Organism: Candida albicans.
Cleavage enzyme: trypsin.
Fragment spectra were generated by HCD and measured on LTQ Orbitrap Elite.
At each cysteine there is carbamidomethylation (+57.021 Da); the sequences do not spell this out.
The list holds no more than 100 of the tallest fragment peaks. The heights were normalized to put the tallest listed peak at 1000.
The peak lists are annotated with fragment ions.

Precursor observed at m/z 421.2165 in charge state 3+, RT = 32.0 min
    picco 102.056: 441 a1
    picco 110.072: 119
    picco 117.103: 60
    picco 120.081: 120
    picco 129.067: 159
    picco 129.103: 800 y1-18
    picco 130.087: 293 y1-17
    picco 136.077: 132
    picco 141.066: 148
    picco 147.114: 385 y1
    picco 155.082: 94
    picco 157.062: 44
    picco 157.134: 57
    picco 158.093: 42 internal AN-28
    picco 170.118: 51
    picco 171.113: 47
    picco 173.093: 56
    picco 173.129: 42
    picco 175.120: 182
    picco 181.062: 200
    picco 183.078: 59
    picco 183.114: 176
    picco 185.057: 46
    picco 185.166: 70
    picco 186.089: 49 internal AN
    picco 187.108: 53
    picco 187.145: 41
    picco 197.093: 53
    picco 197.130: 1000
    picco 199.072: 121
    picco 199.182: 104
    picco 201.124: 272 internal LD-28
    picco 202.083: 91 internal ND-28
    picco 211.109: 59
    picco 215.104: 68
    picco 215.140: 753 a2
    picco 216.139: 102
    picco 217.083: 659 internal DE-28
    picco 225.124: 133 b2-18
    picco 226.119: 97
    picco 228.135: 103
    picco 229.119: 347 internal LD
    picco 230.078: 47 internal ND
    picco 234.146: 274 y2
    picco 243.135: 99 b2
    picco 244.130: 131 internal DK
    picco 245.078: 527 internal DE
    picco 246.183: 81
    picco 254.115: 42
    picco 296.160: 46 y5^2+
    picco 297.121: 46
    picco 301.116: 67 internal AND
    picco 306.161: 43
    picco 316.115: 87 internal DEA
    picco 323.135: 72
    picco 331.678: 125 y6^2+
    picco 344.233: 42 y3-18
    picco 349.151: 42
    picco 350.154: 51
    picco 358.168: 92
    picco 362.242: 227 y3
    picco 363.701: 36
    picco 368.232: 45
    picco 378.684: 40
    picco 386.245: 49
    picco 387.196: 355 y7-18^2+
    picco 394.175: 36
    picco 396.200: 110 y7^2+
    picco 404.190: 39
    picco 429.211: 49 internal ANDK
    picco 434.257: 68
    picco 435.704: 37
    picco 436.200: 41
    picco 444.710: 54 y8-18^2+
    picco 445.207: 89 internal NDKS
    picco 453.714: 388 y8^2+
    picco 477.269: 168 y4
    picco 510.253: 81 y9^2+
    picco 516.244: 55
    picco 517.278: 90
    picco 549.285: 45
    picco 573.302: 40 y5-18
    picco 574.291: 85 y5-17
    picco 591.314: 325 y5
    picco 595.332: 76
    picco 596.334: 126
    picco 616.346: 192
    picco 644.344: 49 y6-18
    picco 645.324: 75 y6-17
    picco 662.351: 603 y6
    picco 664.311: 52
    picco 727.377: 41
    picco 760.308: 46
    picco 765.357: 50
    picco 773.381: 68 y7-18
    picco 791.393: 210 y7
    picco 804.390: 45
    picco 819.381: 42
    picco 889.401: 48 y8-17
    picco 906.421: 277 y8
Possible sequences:
  ELLDEANDKSK (prob. 0.99)
Calculated mass: 1260.6198 Da | Precursor mass error: +6.3 ppm | Share of listed intensity explained: 63% | Bonds covered: 9 of 10 | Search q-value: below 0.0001 | Protein match: Mitochondrial outer membrane protein OM14 C-terminal domain-containing protein (CAALFM_C101490WA, Q5A8Z9) | Observed mass: 1260.628 Da